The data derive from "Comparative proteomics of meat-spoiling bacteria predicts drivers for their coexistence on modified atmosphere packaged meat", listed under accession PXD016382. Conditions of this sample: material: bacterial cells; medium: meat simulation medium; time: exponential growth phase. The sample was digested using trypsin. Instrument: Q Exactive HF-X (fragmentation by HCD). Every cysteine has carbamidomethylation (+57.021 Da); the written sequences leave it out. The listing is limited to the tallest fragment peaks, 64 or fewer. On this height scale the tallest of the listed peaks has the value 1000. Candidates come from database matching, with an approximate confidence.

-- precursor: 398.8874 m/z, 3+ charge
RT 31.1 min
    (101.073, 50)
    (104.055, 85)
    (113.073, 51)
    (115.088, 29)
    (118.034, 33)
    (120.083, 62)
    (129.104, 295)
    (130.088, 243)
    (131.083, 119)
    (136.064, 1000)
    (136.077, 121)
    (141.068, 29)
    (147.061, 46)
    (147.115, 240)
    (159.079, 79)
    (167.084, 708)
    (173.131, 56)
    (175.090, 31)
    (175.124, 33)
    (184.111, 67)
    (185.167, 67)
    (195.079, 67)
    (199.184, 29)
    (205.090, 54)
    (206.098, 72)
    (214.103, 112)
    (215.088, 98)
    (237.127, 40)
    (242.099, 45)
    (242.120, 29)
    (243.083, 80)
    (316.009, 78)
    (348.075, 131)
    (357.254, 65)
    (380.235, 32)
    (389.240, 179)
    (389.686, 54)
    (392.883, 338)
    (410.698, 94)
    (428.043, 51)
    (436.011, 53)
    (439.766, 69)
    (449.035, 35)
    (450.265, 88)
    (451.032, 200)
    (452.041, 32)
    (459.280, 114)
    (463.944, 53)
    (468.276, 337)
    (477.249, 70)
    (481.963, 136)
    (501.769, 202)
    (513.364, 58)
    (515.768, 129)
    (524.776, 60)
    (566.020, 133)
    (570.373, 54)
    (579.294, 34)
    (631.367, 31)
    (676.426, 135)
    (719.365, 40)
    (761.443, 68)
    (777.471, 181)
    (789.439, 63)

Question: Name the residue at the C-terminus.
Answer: Lysine, K.

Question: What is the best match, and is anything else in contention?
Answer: QMGTTYRPLK (99%)

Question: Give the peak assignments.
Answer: p-H2O³⁺ = 392.883 | y(8)²⁺ = 468.276 | y(1)-H2O = 129.104 | y(1)-NH3 = 130.088 | y(1) = 147.115 | y(6) = 777.471 | y(6)²⁺ = 389.240 | y(5) = 676.426 | b(9)-H2O²⁺ = 515.768 | immonium Y = 136.077 | b(7)-H2O²⁺ = 410.698 | immonium M = 104.055 | b(2)-NH3 = 243.083 | y(7)²⁺ = 439.766 | y(3) = 357.254 | b(9)²⁺ = 524.776 | y(4) = 513.364 | a(1) = 101.073 | b(2)-H2O = 242.099 | y(6)-H2O²⁺ = 380.235

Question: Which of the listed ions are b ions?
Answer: b9.

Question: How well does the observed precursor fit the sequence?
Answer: The m/z calculates to 398.8815, so the error is +14.8 ppm.